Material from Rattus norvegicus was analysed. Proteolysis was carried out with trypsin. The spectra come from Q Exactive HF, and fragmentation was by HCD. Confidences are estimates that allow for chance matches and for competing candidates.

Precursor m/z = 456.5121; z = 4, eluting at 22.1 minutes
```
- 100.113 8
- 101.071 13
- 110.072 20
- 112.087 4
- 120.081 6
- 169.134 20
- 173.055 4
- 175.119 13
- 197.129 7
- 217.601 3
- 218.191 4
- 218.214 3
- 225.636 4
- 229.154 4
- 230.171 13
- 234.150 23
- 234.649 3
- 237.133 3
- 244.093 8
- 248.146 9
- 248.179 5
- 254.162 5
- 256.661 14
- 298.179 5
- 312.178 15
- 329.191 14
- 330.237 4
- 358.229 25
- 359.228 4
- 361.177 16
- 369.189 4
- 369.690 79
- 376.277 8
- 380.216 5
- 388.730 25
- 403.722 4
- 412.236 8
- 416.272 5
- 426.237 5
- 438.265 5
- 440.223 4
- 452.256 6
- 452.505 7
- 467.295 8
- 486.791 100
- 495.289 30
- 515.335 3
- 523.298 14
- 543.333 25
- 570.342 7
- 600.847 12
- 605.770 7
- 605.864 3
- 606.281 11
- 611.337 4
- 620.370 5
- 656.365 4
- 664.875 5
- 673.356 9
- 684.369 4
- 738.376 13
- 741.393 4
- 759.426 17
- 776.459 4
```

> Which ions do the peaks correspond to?
immonium Q 101.071; immonium H 110.072; immonium R-NH3 112.087; int. PV-CO 169.134; y_1 175.119; int. PV 197.129; whole tag 230.171; int. QD 244.093; b_2 2+ 248.146; y_2-H2O 254.162; b_3 2+ 312.178; y_3 329.191; a_1 330.237; b_1 358.229; b_4-NH3 2+ 361.177; b_4 2+ 369.690; y_7-NH3 2+ 380.216; y_7 2+ 388.730; b_5 2+ 426.237; y_8 2+ 438.265; p-NH3 4+ 452.256; p-NH3 4+ isotope 452.505; a_2 467.295; y_9 2+ 486.791; b_2 495.289; y_5 523.298; y_10 2+ 543.333; y_11 2+ 600.847; y_12-NH3 2+ 656.365; y_12 2+ 664.875; b_4 738.376; y_7-NH3 759.426; y_7 776.459

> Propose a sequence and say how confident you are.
{"(+229.16)-QHQDIPVPRPPGPR": 0.99}

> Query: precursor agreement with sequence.
Taking 456.5114 as the calculated m/z, the error equals +1.5 ppm.